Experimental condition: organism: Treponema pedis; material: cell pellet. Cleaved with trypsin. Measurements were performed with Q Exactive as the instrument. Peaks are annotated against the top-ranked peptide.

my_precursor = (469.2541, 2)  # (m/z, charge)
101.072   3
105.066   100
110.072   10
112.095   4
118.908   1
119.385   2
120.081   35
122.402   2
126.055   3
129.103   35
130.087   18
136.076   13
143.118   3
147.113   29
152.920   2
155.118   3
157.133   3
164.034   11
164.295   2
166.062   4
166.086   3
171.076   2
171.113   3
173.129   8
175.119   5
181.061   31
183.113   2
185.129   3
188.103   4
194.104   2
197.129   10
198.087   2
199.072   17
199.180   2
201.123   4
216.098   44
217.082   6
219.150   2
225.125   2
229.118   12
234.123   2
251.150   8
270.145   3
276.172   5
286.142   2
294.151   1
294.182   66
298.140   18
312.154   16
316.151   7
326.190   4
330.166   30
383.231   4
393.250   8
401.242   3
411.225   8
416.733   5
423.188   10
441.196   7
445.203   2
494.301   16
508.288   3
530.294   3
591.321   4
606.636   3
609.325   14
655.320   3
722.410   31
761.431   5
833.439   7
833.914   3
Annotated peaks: 101.072 -> imm(Q), 120.081 -> imm(F), 129.103 -> y1-H2O, 130.087 -> y1-NH3, 147.113 -> y1, 173.129 -> internal TV-CO, 183.113 -> internal TV-H2O, 188.103 -> a2, 198.087 -> b2-H2O, 199.072 -> b2-NH3, 201.123 -> internal TV, 216.098 -> b2, 217.082 -> internal DT, 229.118 -> internal LD, 276.172 -> y2-H2O, 294.182 -> y2, 298.140 -> internal DTV-H2O, 312.154 -> b3-NH3, 316.151 -> internal DTV, 330.166 -> internal LDT, 393.250 -> y3, 416.733 -> y7-H2O++, 494.301 -> y4, 609.325 -> y5, 722.410 -> y6, 833.439 -> y7-NH3
Rank 1: SQLDTVFK
Chance of being right: 0.99
Elemental formula: C42H68N10O14
Calculated mass: 936.4916 Da
Share of listed intensity explained: 59%
Protein: pyridoxal kinase (thiD, S6A379)
Position in protein: 62-69
Residues whose order the peaks leave open: S1-Q2